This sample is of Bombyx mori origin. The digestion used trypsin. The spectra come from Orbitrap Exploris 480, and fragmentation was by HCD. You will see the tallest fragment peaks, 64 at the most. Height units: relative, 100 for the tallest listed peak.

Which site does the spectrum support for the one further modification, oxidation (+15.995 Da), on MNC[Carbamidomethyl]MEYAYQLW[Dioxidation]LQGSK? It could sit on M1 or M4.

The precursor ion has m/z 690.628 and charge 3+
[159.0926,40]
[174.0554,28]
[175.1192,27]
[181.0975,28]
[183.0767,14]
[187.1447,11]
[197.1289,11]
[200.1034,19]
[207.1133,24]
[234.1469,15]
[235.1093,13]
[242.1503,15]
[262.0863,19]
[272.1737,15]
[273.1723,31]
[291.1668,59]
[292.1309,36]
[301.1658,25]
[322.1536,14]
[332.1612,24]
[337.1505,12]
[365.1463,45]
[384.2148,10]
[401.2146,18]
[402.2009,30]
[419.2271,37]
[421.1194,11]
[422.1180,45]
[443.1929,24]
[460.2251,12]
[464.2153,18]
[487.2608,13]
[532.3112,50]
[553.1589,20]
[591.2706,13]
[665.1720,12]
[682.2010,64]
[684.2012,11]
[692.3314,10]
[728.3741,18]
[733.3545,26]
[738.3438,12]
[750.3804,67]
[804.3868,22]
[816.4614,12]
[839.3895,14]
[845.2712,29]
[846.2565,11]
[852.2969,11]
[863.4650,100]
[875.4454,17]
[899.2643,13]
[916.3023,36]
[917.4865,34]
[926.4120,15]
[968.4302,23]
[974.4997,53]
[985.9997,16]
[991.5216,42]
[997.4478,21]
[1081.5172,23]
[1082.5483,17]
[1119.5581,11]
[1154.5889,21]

The modification sits at M1, so the peptide is M[Oxidation]NC[Carbamidomethyl]MEYAYQLW[Dioxidation]LQGSK. Modification at M1 explains b2 at 262.0863 and b3 at 422.1180; modification at M4 does not.

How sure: 90%
Interpreted peaks: {"y7": 863.47, "y6": 750.38, "b5": 682.20, "y3": 291.17, "y8-NH3": 974.50, "y5": 532.31, "b3": 422.12, "y8": 991.52, "immonium W": 159.09, "y4": 419.23, "int YQ": 292.13, "b7": 916.30, "y4-NH3": 402.20, "b6": 845.27, "y6-NH3": 733.35, "int LW[Dioxidation]": 332.16, "int YA-CO": 207.11, "y9": 1154.59, "b4": 553.16, "b2": 262.09, "y4-H2O": 401.21, "y2": 234.15, "int QL": 242.15, "int YA": 235.11, "y8-H2O 2+": 487.26, "b5-NH3": 665.17, "int C[Carbamidomethyl]ME": 421.12}